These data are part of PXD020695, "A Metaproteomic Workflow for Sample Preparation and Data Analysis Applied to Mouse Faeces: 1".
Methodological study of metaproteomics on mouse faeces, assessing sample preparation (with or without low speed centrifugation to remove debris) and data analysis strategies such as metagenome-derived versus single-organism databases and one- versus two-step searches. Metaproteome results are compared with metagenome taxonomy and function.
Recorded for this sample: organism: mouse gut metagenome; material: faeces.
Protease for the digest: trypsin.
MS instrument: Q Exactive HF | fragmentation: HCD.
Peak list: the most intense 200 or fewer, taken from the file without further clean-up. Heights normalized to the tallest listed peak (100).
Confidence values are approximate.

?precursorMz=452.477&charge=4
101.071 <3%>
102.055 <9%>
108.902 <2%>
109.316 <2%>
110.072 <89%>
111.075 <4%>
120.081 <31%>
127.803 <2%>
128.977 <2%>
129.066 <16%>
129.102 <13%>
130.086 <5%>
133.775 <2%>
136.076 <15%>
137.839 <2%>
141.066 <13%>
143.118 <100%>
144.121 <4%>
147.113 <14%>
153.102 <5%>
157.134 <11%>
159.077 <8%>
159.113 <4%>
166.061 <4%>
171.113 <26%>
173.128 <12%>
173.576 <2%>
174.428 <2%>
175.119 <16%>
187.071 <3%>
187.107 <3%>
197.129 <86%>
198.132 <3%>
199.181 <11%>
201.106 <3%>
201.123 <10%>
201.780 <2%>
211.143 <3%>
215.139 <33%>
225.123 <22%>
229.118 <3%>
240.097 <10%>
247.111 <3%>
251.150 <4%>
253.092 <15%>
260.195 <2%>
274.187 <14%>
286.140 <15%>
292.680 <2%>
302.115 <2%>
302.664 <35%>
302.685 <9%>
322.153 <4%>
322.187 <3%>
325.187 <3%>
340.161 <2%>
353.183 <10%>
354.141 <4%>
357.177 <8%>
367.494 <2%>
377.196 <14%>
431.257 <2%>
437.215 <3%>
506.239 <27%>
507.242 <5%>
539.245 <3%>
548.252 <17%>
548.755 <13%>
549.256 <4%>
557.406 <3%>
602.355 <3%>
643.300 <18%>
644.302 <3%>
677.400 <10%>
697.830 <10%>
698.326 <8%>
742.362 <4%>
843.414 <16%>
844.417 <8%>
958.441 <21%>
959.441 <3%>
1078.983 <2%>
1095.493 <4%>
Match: ELGLDAIHDTVHEMAR
Probability correct: 99%
Chemical formula: C76H123N23O26S; Order not fixed by the main ion series: E1-L4, D5-I7, M14-A15
Peaks accounted for: 102.055 a1 | 110.072 Imm-H | 111.075 Imm-H isotope | 175.119 y1 | 215.139 a2 | 225.123 b2-H2O | 286.140 GLD internal | 322.153 y5^2 | 322.187 AIH internal | 354.141 HDT internal | 357.177 GLDA internal | 377.196 y3 | 437.215 DAIH internal | 506.239 y4 | 507.242 y4 isotope | 539.245 y9-H2O^2 | 548.252 y9^2 | 548.755 y9^2 isotope | 549.256 y9^2 2nd isotope | 643.300 y5 | 644.302 y5 isotope | 697.830 y12^2 | 698.326 y12^2 isotope | 742.362 y6 | 843.414 y7 | 844.417 y7 isotope | 958.441 y8 | 959.441 y8 isotope | 1095.493 y9